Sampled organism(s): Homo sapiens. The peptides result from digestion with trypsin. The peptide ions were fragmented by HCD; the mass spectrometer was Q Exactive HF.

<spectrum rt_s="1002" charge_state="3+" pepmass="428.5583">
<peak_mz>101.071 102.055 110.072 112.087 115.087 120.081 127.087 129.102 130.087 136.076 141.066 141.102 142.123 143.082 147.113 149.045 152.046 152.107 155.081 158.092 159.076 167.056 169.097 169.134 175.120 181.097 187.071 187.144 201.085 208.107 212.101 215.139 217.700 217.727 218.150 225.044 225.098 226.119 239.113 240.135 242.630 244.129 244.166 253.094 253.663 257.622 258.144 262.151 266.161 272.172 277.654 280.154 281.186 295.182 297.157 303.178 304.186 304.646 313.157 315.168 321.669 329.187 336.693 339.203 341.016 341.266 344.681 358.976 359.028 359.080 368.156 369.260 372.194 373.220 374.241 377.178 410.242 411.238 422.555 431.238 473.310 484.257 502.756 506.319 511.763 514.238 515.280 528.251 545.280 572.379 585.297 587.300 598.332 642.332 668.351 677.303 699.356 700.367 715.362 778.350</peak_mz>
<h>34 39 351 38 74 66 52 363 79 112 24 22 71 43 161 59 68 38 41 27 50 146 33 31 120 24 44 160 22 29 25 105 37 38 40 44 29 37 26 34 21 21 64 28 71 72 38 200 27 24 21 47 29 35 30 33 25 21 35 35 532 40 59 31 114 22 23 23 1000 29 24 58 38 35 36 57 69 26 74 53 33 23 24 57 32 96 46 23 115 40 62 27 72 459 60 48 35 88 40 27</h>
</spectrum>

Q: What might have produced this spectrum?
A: RVLHTYHDSR
Confidence in the match: 99%

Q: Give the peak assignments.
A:
y1	175.120
y2	262.151
y3	377.178
y4	514.238
y4++	257.622
y5	677.303
y6	778.350
b3	369.260
b4	506.319
b4++	253.663
b5++	304.186
b8++	511.763
y1-NH3	158.092
b2-NH3++	120.081
b5-H2O++	295.182
b8-H2O++	502.756
a3	341.266
precursor-H2O+++	422.555
precursor++	642.332
immonium H	110.072
immonium R-NH3	112.087
immonium Y	136.076

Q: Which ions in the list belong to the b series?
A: b3, b4, b5 and b8.

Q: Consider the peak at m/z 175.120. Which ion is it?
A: The ion y1 accounts for m/z 175.120: the last residue (R), charge 1+.